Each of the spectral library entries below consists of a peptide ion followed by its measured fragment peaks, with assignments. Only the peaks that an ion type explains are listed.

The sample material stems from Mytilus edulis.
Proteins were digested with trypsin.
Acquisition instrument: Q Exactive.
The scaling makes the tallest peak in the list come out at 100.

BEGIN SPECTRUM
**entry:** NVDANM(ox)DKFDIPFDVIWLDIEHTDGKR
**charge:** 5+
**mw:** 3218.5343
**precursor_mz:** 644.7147
mz,int,ion
229.12,4,int. DI
245.13,9,int. PF
263.10,5,int. FD
272.18,25,int. IW-CO
300.17,12,int. IW
329.15,6,b3
357.19,9,y6++
360.16,100,int. PFD
360.23,31,y3
412.70,5,y7-H2O++
415.20,12,int. WLD
421.71,4,y7++
459.22,13,int. PFDV
475.26,9,y4
478.25,15,y8++
528.28,5,int. IWLD
535.76,31,y9++
576.31,22,y5
592.31,41,y10++
676.34,5,y11-H2O++
676.83,19,y11-NH3++
685.35,61,y11++
713.37,35,y6
741.89,23,y12++
791.42,6,y13++
824.40,6,y7-H2O
842.41,30,y7
848.94,9,y14++
1051.44,6,b9
1070.52,43,y9
1102.48,5,b10-CH4SO
1166.47,33,b10
1183.60,25,y10
1215.57,7,b11-CH4SO
1262.52,6,b11-NH3
1279.56,35,b11
1369.69,16,y11
END SPECTRUM
Reliability: 99%

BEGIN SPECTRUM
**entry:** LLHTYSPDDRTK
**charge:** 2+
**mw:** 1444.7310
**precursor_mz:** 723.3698
mz,int,ion
110.07,100,imm(H)
129.10,20,y1-H2O
147.11,6,y1
239.11,22,int. HT
346.22,4,b3-H2O
364.23,30,b3
404.26,12,y3
465.28,6,b4
502.26,5,y4-NH3
519.29,30,y4
601.28,35,y10-H2O++
610.29,21,y10++
628.34,5,b5
714.35,7,y6-NH3
731.36,14,y6
818.40,24,y7
981.46,42,y8
1064.48,5,y9-H2O
1082.51,51,y9
END SPECTRUM
Reliability: 99%